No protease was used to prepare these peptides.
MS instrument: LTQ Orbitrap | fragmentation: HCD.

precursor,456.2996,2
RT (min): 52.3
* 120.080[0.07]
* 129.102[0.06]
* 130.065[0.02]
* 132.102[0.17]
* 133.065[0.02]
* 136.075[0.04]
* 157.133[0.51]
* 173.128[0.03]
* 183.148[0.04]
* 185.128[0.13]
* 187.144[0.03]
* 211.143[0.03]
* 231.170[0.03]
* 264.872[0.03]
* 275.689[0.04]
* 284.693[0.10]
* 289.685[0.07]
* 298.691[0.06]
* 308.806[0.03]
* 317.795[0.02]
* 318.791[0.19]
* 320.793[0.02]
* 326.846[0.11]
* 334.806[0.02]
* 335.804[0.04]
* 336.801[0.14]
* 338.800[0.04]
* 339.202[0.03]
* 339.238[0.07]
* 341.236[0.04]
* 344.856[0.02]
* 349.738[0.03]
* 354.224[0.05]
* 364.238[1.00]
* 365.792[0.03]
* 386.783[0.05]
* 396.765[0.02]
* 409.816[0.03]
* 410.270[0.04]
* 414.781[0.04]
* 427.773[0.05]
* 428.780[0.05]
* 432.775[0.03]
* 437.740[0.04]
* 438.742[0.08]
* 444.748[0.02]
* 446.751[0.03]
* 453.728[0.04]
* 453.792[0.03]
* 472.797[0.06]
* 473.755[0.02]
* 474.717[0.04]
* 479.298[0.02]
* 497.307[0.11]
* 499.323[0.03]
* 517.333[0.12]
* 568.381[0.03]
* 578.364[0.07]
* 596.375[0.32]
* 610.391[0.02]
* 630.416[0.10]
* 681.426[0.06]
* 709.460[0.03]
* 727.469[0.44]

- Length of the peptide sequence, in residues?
  9 residues.

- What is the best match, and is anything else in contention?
  1) KLPSAVIAL (probable)

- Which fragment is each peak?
  m/z 132.10: y1
m/z 339.24: b3
m/z 497.31: b5
m/z 596.38: b6
m/z 298.69: b6^2+
m/z 709.46: b7
m/z 479.30: b5-H2O
m/z 578.36: b6-H2O
m/z 289.69: b6-H2O^2+
m/z 568.38: a6
Looks chimeric with: AIPLKASVL, charge 2, m/z 456.30; its peaks: b2 185.13, y2 231.17, y5 517.33, y6 630.42, b7 681.43, y7 727.47